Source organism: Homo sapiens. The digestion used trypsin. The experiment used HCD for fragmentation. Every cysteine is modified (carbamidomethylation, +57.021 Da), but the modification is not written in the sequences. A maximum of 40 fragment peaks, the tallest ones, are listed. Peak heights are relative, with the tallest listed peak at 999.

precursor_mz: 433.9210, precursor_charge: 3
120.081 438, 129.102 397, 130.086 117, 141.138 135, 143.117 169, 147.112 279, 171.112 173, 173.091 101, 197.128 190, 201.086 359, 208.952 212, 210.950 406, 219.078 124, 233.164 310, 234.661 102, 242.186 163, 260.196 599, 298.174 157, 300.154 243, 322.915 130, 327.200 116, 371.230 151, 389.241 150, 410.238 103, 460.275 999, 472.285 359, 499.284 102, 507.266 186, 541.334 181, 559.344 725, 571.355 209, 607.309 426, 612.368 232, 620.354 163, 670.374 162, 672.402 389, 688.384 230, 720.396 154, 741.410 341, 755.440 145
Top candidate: LKGLEAEVAELK
Reliability: near certain
Other possibilities: none close
PTMs: none | Error: -2.6 ppm
Explained peaks: 129.102 = y1-H2O+; 130.086 = y1-NH3+; 143.117 = int. GL-CO; 147.112 = y1+; 171.112 = int. GL; 173.091 = int. EA-CO; 201.086 = int. EA; 242.186 = b2+; 260.196 = y2+; 298.174 = b6-NH3++; 300.154 = int. GLE; 371.230 = y3-H2O+; 389.241 = y3+; 460.275 = y4+; 541.334 = b5+; 559.344 = y5+; 612.368 = b6+; 670.374 = y6-H2O+; 688.384 = y6+; 741.410 = b7+